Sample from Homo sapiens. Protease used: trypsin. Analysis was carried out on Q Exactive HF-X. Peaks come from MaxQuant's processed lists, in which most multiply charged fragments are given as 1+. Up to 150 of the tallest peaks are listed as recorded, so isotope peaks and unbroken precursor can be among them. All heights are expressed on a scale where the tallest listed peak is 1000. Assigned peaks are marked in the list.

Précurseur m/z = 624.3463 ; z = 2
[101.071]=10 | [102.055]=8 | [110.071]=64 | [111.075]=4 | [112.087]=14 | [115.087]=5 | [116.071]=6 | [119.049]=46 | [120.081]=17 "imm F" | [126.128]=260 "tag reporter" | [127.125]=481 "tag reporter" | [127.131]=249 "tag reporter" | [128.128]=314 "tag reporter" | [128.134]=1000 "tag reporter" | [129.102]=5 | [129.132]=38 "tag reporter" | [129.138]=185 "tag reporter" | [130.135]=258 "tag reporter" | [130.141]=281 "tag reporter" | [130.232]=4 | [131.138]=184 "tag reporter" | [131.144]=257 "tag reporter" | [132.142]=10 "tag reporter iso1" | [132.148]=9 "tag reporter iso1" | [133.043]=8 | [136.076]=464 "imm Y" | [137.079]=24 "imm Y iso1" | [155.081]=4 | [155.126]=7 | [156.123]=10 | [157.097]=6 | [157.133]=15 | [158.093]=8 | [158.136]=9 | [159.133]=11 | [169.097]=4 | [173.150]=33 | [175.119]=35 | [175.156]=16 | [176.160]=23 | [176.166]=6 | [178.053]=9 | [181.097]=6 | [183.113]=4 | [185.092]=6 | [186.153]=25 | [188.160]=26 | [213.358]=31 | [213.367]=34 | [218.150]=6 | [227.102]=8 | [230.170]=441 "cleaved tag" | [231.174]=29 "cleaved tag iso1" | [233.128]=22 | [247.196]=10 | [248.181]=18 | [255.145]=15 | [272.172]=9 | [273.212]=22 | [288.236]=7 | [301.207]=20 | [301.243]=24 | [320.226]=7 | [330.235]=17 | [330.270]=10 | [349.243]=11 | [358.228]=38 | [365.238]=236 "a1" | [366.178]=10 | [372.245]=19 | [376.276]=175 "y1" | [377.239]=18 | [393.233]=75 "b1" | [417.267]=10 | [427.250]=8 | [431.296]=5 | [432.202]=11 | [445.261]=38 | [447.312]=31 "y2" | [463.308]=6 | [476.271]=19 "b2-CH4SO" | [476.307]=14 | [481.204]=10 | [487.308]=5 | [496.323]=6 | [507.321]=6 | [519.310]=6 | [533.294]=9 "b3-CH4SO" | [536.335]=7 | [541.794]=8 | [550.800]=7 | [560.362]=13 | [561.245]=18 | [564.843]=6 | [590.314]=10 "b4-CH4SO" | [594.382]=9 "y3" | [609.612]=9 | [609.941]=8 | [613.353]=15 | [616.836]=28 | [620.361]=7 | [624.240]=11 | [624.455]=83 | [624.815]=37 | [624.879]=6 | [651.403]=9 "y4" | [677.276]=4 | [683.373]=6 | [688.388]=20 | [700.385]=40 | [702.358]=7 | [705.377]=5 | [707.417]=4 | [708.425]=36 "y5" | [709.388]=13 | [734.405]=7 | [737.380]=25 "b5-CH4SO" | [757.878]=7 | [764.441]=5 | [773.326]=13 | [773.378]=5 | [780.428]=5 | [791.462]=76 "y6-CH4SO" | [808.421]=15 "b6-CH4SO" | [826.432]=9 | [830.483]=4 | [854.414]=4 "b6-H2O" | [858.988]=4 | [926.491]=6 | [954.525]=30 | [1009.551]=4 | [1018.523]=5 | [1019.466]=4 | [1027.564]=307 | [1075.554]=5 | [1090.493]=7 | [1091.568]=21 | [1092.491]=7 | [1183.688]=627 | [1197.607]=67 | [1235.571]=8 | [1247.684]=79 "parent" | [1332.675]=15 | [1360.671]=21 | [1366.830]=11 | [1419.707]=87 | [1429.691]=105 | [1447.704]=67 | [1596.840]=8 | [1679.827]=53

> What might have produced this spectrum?
[+229.1629]-YM[+15.9949]GGFAK[+229.1629]
Certainty: firm, 99%
Close rivals: none close

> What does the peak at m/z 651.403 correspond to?
m/z 651.403 = y4; the last 4 residues (GFAK), charge 1+.

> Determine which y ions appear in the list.
y1, y2, y3, y4 and y5.